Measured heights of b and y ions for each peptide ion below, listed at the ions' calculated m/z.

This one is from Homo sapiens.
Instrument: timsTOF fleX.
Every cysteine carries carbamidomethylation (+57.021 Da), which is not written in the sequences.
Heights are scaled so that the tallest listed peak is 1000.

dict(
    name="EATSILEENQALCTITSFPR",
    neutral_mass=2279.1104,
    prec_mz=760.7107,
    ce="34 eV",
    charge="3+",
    mass=np.array([873.420,889.941,946.483,981.482,987.463,1040.523,1094.566,1115.521,1165.603,1186.559]),
    int=np.array([220,770,650,1000,290,390,350,260,370,530]),
    ion=["b8","y15 2+","y16 2+","y8","b9","y18 2+","y9","b10","y10","b11"]
)

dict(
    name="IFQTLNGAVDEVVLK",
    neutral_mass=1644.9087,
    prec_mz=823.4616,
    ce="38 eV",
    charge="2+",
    mass=np.array([801.472,845.452,872.509,929.530,944.520,1043.573,1156.657,1257.705]),
    int=np.array([91,371,581,343,413,1000,147,413]),
    ion=["y7","b8","y8","y9","b9","y10","y11","y12"]
)

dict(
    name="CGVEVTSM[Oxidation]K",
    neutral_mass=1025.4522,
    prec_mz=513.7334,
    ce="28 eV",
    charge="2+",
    mass=np.array([646.286,710.339,733.319,866.429,880.354]),
    int=np.array([1000,723,769,461,415]),
    ion=["b6","y6","b7","y8","b8"]
)

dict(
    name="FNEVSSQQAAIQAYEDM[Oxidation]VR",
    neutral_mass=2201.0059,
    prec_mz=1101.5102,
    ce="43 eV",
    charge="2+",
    mass=np.array([828.356,920.411,991.448,1027.451,1062.485,1140.535,1175.569,1211.573]),
    int=np.array([800,1000,857,686,343,314,829,657]),
    ion=["y6","b8","b9","y8","b10","y9","b11","y10"]
)

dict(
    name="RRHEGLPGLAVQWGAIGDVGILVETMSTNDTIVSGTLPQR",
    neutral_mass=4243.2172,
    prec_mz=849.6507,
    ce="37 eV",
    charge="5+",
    mass=np.array([636.332,857.484,957.508,970.568,974.986,1007.042,1035.553,1071.616,1088.070,1092.095,1148.637]),
    int=np.array([217,367,817,167,700,783,1000,683,867,917,400]),
    ion=["b5","y8","b18 2+","y9","y18 2+","b19 2+","b20 2+","y10","y20 2+","b21 2+","b22 2+"]
)

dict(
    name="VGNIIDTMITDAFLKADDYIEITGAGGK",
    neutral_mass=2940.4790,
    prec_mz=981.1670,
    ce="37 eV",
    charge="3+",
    mass=np.array([852.455,909.969,942.473,967.482,992.997,1008.536,1049.539,1115.059,1123.563,1279.638]),
    int=np.array([982,930,509,509,474,895,842,1000,509,930]),
    ion=["b16 2+","b17 2+","y18 2+","b18 2+","y19 2+","y10","y20 2+","y21 2+","y11","y24 2+"]
)

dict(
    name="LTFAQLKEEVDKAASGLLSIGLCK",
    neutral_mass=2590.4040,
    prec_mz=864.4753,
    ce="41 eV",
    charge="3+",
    mass=np.array([895.472,901.488,903.533,959.519,960.555,1001.546,1016.061,1047.587,1058.088,1060.567,1080.091,1086.599,1115.609,1118.624,1143.141,1159.636,1189.143,1189.661]),
    int=np.array([308,391,451,1000,722,662,519,361,218,188,203,226,496,346,519,361,421,609]),
    ion=["y17 2+","b17 2+","y8","y18 2+","y9","b19 2+","y19 2+","y10","b20 2+","b9","y20 2+","b21 2+","y21 2+","y11","b22 2+","b10","y22 2+","y12"]
)

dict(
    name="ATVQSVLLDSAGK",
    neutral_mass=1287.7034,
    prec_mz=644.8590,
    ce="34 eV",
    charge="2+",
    mass=np.array([889.499,927.515,1014.547,1017.557,1116.626]),
    int=np.array([104,74,187,1000,95]),
    ion=["y9","b9","b10","y10","y11"]
)